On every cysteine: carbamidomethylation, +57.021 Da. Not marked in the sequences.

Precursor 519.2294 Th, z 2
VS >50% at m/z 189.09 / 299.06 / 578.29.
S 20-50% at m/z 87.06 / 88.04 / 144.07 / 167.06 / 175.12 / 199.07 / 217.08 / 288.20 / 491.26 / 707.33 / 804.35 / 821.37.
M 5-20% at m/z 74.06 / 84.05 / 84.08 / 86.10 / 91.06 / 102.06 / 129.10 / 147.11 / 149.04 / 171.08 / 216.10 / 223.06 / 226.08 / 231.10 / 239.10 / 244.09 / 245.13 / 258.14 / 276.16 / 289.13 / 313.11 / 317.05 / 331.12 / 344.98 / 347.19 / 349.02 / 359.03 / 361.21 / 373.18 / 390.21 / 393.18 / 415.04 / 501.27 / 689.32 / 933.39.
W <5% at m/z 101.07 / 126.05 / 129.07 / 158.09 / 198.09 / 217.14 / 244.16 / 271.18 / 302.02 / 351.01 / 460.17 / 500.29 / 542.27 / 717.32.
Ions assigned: 578.29 -> y5, 189.09 -> a2, 491.26 -> y4, 821.37 -> y7, 707.33 -> y6, 87.06 -> immonium N, 88.04 -> a1, 175.12 -> y1, 217.08 -> b2, 199.07 -> b2-H2O, 804.35 -> y7-NH3, 244.09 -> internal NE, 216.10 -> internal TN, 226.08 -> internal NE-H2O, 74.06 -> immonium T, 276.16 -> y2, 313.11 -> b3-H2O, 390.21 -> y3, 331.12 -> b3, 689.32 -> y6-H2O, 102.06 -> immonium E, 373.18 -> y3-NH3, 84.05 -> immonium E-H2O, 460.17 -> b4, 158.09 -> y1-NH3, 198.09 -> internal TN-H2O
Call: DTNESTNTR
Probability correct: 99%
Mods: none
Monoisotopic mass: 1036.4421 Da
Precursor error: +2.0 ppm
Bonds covered: 7 of 8
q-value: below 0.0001
Protein match: Transmembrane emp24 domain-containing protein 10 (Tmed10, Q9D1D4)
Residues: 177-185
Species: Mus musculus
Precursor neutral mass: 1036.444 Da

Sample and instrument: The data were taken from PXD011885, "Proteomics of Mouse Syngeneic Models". The sample is from Mus musculus. Sample details: strain: EMT6; tumor type: breast cancer; extract: membrane-enriched fraction. Enzymatic digestion was performed using trypsin. Data were collected with HCD fragmentation on Q Exactive.